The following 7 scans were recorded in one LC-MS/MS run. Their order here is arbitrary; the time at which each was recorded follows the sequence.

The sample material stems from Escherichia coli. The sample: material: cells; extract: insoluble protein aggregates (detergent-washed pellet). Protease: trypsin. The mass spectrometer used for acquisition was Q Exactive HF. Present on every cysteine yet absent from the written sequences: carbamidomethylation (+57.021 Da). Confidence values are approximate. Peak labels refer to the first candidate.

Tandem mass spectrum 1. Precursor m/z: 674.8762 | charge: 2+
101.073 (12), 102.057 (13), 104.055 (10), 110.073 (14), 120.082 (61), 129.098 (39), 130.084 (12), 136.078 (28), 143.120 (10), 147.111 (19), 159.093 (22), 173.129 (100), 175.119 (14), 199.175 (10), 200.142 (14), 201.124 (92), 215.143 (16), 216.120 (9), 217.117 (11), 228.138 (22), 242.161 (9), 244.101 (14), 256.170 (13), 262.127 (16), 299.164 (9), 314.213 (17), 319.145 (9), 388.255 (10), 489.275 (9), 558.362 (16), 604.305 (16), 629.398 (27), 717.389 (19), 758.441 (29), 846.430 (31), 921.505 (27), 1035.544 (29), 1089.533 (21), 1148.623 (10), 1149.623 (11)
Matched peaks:
147.111 y1 +K
388.255 y3 +QL
558.362 y5 +GL
629.398 y6 +A
758.441 y7 +E
921.505 y8 +Y
1035.544 y9 +N
1148.623 y10 +L
201.124 b2 +SL
130.084 y1-NH3
173.129 a2
136.078 Y immonium
1149.623 y10 13C
Likeliest peptide: SLLNYEAGLQLK (99%)
tR = 36.1 min

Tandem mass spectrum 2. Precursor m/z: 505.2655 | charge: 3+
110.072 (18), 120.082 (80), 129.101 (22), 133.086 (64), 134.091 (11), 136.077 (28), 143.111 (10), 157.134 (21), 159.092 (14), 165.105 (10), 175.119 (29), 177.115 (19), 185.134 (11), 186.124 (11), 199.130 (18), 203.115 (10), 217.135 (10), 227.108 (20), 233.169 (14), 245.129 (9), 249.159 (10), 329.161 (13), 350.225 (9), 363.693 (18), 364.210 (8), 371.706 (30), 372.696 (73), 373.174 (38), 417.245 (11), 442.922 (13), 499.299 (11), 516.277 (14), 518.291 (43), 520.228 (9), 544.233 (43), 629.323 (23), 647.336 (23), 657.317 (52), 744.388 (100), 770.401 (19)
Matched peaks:
175.119 y1 +R
417.245 y3 +LE
518.291 y4 +T
647.336 y5 +E
744.388 y6 +P
372.696 y6 2+
544.233 b4
657.317 b5 +L
329.161 b5 2+
770.401 b6 +I
629.323 y5-H2O
363.693 y6-H2O 2+
110.072 H immonium
120.082 F immonium
Likeliest peptide: FCVHLIPETLER (99%)
tR = 34.4 min

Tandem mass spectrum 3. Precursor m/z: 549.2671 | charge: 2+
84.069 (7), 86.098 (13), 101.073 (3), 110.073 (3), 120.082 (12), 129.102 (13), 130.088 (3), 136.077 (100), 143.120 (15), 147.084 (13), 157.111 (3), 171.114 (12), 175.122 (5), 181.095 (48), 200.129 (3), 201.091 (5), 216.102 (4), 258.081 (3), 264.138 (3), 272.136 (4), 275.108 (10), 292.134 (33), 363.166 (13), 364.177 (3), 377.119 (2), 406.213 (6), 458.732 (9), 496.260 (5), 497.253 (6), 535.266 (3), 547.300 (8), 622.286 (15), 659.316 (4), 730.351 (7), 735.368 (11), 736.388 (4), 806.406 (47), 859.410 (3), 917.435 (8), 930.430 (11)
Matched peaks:
406.213 y3 +CVK
622.286 y5 +SE
735.368 y6 +L
806.406 y7 +A
363.166 b3 +YQA
129.102 y1-H2O
130.088 y1-NH3
917.435 y8-NH3
458.732 y8-H2O 2+
264.138 a2
86.098 L/I immonium
136.077 Y immonium
Likeliest peptide: YQALSECVK (99%)
tR = 26.3 min

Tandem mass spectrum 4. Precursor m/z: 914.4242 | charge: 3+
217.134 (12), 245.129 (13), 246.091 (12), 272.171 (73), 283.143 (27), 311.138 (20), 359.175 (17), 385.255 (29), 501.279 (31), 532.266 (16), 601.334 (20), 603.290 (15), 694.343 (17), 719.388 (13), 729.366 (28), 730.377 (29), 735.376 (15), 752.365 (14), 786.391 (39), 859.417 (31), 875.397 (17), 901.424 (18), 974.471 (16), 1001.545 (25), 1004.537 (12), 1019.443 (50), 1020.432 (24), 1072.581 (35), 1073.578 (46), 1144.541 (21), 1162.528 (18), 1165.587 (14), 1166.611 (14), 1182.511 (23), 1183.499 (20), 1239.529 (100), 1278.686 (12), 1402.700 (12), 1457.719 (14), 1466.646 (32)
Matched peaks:
272.171 y2 +PR
385.255 y3 +L
601.334 y5 +SE
730.377 y6 +E
859.417 y7 +E
1019.443 y8 +C
1182.511 y9 +Y
1239.529 y10 +G
1466.646 y13 +GGI
532.266 b5
603.290 b6 +A
1162.528 b11
217.134 int(PF-CO)
245.129 int(PF)
Likeliest peptide: GMPFVAEAMEVLGGIGYCEESELPR (99%)
tR = 44.3 min

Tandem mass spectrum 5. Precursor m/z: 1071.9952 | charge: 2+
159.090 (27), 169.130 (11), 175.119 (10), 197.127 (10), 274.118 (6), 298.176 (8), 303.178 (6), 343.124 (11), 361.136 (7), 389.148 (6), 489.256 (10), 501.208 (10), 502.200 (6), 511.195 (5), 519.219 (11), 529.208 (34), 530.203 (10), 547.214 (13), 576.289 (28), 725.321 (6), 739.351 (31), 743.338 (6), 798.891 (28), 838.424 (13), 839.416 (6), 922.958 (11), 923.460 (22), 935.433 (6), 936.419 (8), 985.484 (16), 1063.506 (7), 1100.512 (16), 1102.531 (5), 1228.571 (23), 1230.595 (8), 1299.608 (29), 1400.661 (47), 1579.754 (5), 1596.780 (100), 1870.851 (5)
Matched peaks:
175.119 y1 +R
303.178 y2 +Q
489.256 y3 +W
576.289 y4 +S
739.351 y5 +Y
838.424 y6 +V
985.484 y7 +F
1100.512 y8 +D
1228.571 y9 +Q
1299.608 y10 +A
1400.661 y11 +T
1596.780 y13 +PV
798.891 y13 2+
935.433 y16 2+ +DGT
274.118 b2 +WS
389.148 b3 +D
547.214 b5 +GT
743.338 b7 +PV
1579.754 y13-NH3
529.208 b5-H2O
725.321 b7-H2O
519.219 a5
197.127 int(PV)
298.176 int(TPV)
361.136 int(SDGT)
159.090 W immonium
Likeliest peptide: WSDGTPVTAQDFVYSWQR (99%)
tR = 39.4 min

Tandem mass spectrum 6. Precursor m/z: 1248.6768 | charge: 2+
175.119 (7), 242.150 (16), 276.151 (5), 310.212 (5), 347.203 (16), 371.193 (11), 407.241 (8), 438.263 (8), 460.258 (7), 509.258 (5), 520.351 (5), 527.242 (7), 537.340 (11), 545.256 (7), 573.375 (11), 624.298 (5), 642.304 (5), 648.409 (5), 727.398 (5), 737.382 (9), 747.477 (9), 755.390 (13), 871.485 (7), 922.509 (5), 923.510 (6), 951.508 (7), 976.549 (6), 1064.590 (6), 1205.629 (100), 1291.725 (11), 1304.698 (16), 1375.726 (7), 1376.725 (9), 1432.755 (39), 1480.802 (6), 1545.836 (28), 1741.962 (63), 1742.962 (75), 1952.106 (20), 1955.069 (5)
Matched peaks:
175.119 y1 +R
347.203 y3 +AT
573.375 y5 +LI
922.509 y8 +SFD
1205.629 y10 +PW
1304.698 y11 +V
1375.726 y12 +A
1432.755 y13 +G
1545.836 y14 +L
1741.962 y16 +PV
871.485 y16 2+
1952.106 y18 +PL
976.549 y18 2+
242.150 b2 +LQ
371.193 b3 +E
545.256 b5 +SS
642.304 b6 +P
755.390 b7 +L
951.508 b9 +PV
1064.590 b10 +L
1291.725 b13 +GAV
527.242 b5-H2O
624.298 b6-H2O
737.382 b7-H2O
727.398 a7
310.212 int(LPV)
520.351 int(PLPVL)
537.340 int(PVLGAV)
923.510 y8 13C
1376.725 y12 13C
1742.962 y16 13C
Likeliest peptide: LQESSPLPVLGAVPWSFDLIATR (99%)
tR = 43.9 min

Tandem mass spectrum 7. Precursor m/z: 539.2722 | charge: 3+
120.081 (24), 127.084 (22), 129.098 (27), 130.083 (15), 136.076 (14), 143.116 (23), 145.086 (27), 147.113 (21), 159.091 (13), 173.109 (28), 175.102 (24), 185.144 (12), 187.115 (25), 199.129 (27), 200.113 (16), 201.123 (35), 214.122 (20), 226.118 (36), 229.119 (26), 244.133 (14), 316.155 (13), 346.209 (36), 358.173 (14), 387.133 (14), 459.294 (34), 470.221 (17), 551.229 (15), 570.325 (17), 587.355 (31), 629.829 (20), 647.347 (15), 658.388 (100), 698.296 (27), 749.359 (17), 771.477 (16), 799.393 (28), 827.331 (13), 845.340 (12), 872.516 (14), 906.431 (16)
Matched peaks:
147.113 y1 +K
346.209 y4 +GAA
459.294 y5 +L
587.355 y6 +Q
658.388 y7 +A
771.477 y8 +L
872.516 y9 +T
629.829 y12 2+ +PEC
244.133 b3 +GSV
358.173 b4 +N
845.340 b8
201.123 y2-NH3
570.325 y6-NH3
226.118 b3-H2O
827.331 b8-H2O
387.133 int(PEC)
Likeliest peptide: GSVNPECTLAQLGAAK (99%)
tR = 33.7 min